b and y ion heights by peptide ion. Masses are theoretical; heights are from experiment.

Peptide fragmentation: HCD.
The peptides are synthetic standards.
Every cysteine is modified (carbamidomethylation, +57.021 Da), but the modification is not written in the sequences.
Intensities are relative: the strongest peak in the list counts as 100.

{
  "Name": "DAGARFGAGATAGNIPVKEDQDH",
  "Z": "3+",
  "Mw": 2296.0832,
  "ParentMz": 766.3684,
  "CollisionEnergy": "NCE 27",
  "peak_list": [[156.077, 38, "y1"], [187.071, 5, "b2"], [244.093, 2, "b3"], [271.104, 7, "y2"], [386.167, 5, "y6^2"], [399.162, 7, "y3"], [437.712, 3, "b10^2"], [471.231, 3, "b5"], [484.228, 68, "y8^2"], [488.236, 14, "b11^2"], [514.189, 5, "y4"], [523.754, 8, "b12^2"], [540.770, 7, "y9^2"], [552.265, 17, "b13^2"], [597.791, 3, "y10^2"], [609.286, 23, "b14^2"], [618.299, 4, "b6"], [626.302, 7, "y11^2"], [643.232, 7, "y5"], [661.820, 5, "y12^2"], [665.829, 35, "b15^2"], [712.344, 3, "y13^2"], [714.355, 2, "b16^2"], [746.358, 6, "b8"], [771.327, 11, "y6"], [803.379, 5, "b9"], [840.403, 5, "y17^2"], [870.395, 5, "y7"], [874.417, 14, "b10"], [892.458, 2, "b19^2"], [949.971, 12, "b20^2"], [967.448, 100, "y8"], [975.464, 10, "b11"], [1014.001, 4, "b21^2"], [1046.501, 6, "b12"], [1071.514, 20, "b22^2"], [1080.532, 4, "y9"], [1103.523, 9, "b13"], [1194.575, 2, "y10"], [1217.566, 20, "b14"], [1251.596, 3, "y11"], [1330.650, 9, "b15"]]
}

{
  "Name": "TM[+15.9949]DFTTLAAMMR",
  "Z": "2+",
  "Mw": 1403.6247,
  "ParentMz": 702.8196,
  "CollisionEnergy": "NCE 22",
  "peak_list": [[175.119, 15, "y1"], [249.090, 67, "b2"], [306.159, 19, "y2"], [364.117, 35, "b3"], [437.200, 29, "y3"], [508.237, 45, "y4"], [511.186, 46, "b4"], [579.274, 63, "y5"], [612.233, 14, "b5"], [652.296, 7, "y11^2"], [692.358, 35, "y6"], [793.406, 63, "y7"], [826.365, 8, "b7"], [894.454, 86, "y8"], [897.402, 17, "b8"], [968.439, 6, "b9"], [1041.522, 22, "y9"], [1156.549, 100, "y10"]]
}

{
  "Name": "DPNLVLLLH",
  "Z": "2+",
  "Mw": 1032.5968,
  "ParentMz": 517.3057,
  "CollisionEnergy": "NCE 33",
  "peak_list": [[156.077, 100, "y1"], [213.087, 16, "b2"], [269.161, 39, "y2"], [297.702, 1, "y5^2"], [327.130, 32, "b3"], [354.244, 1, "y6^2"], [382.245, 21, "y3"], [440.214, 17, "b4"], [459.792, 9, "y8^2"], [495.329, 41, "y4"], [539.282, 7, "b5"], [594.397, 35, "y5"], [652.366, 4, "b6"], [707.481, 12, "y6"], [765.451, 2, "b7"], [821.524, 10, "y7"]]
}

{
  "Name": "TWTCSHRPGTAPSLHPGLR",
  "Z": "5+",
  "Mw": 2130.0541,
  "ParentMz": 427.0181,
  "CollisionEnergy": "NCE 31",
  "peak_list": [[175.119, 15, "y1"], [221.642, 21, "y4^2"], [288.134, 8, "b2"], [288.203, 4, "y2"], [290.172, 9, "y5^2"], [292.840, 1, "y8^3"], [345.224, 15, "y3"], [346.714, 1, "y6^2"], [390.230, 4, "y7^2"], [401.560, 1, "y12^3"], [438.756, 15, "y8^2"], [442.277, 100, "y4"], [453.593, 1, "y13^3"], [465.206, 2, "b7^2"], [499.280, 3, "y14^3"], [528.290, 8, "y15^3"], [579.336, 12, "y5"], [581.634, 4, "y16^3"], [615.316, 9, "y17^3"], [628.285, 4, "b11^2"], [692.420, 3, "y6"], [720.328, 2, "b13^2"], [748.416, 1, "y14^2"], [779.452, 6, "y7"], [791.932, 3, "y15^2"], [876.505, 5, "y8"]]
}

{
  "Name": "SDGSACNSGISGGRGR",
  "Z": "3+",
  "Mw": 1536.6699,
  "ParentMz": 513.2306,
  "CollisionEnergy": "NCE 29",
  "peak_list": [[203.066, 17, "b2"], [260.088, 7, "b3"], [295.162, 3, "y6^2"], [347.120, 3, "b4"], [380.215, 5, "y8^2"], [423.731, 9, "y9^2"], [480.752, 24, "y10^2"], [560.767, 65, "y11^2"], [596.286, 70, "y12^2"], [639.802, 26, "y13^2"], [668.313, 100, "y14^2"], [725.826, 10, "y15^2"]]
}

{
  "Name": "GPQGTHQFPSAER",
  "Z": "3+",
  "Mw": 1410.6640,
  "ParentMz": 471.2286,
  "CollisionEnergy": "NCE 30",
  "peak_list": [[155.081, 24, "b2"], [175.119, 19, "y1"], [280.145, 20, "y5^2"], [353.667, 11, "b7^2"], [375.199, 5, "y3"], [427.201, 5, "b8^2"], [462.231, 33, "y4"], [486.238, 18, "y8^2"], [536.762, 7, "y9^2"], [559.283, 100, "y5"], [565.273, 31, "y10^2"], [578.268, 7, "b6"], [629.302, 16, "y11^2"], [706.352, 32, "y6"], [834.410, 19, "y7"], [853.395, 6, "b8"]]
}

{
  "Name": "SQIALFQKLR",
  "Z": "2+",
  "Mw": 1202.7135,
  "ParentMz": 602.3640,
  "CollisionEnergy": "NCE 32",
  "peak_list": [[175.119, 8, "y1"], [216.098, 100, "b2"], [288.203, 5, "y2"], [329.182, 23, "b3"], [346.216, 2, "y5^2"], [400.219, 13, "b4"], [402.758, 5, "y6^2"], [416.298, 6, "y3"], [438.277, 10, "y7^2"], [494.819, 16, "y8^2"], [513.303, 3, "b5"], [544.357, 13, "y4"], [558.848, 2, "y9^2"], [660.372, 1, "b6"], [691.425, 40, "y5"], [804.509, 39, "y6"], [875.546, 79, "y7"], [988.630, 48, "y8"], [1029.609, 1, "b9"]]
}

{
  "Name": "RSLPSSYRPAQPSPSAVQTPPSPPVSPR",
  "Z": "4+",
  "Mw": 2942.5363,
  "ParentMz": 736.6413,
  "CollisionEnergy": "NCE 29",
  "peak_list": [[175.119, 3, "y1"], [272.172, 3, "y2"], [326.692, 11, "y6^2"], [359.204, 2, "y3"], [370.208, 2, "y7^2"], [418.735, 7, "y8^2"], [467.261, 100, "y9^2"], [474.257, 2, "b8^2"], [476.585, 3, "b13^3"], [517.785, 4, "y10^2"], [555.325, 4, "y5"], [622.331, 14, "b11^2"], [652.378, 14, "y6"], [671.017, 11, "b19^3"], [714.373, 24, "b13^2"], [739.410, 6, "y7"], [791.405, 4, "b7"], [806.416, 5, "b15^2"], [836.462, 36, "y8"], [841.934, 34, "b16^2"], [891.465, 34, "b26^3"], [891.468, 34, "b17^2"], [933.515, 48, "y9"], [955.498, 21, "b18^2"], [1006.021, 38, "b19^2"], [1034.563, 8, "y10"], [1146.590, 4, "b22^2"], [1162.621, 3, "y11"]]
}